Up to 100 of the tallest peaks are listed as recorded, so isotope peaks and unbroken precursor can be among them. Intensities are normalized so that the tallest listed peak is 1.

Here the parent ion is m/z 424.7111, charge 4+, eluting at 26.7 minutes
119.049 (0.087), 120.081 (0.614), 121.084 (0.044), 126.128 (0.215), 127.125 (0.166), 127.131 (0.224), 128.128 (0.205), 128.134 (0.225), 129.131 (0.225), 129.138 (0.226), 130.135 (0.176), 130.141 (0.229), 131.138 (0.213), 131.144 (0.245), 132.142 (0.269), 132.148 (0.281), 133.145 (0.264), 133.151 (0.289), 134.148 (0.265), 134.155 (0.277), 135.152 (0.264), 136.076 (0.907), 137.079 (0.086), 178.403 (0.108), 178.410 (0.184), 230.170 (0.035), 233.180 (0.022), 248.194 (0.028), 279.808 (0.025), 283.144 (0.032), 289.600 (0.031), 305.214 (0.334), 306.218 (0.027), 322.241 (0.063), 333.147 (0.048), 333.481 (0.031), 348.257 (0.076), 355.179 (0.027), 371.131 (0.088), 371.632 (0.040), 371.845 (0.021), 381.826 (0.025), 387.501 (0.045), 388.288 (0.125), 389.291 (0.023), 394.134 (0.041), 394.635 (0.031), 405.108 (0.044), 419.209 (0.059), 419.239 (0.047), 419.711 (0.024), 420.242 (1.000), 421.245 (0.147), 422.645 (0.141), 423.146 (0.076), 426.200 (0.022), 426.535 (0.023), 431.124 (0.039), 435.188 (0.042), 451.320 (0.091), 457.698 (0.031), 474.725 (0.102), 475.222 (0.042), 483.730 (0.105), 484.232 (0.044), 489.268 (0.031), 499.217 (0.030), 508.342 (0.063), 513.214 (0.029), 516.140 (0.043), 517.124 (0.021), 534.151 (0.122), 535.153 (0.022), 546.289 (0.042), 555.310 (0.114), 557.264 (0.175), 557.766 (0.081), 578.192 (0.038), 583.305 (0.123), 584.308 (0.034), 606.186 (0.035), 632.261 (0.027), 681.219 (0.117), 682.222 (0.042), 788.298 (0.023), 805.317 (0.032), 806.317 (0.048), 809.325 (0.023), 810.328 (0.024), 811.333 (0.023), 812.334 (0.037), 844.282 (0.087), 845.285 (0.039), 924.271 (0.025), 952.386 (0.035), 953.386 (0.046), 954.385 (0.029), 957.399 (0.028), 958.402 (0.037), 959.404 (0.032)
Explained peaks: none
Rank 1: not identified

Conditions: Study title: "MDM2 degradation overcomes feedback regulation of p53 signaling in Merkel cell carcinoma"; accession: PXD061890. Material from Homo sapiens was analysed. The digest was prepared with trypsin. Note that the data were acquired on Orbitrap Fusion Lumos with HCD fragmentation.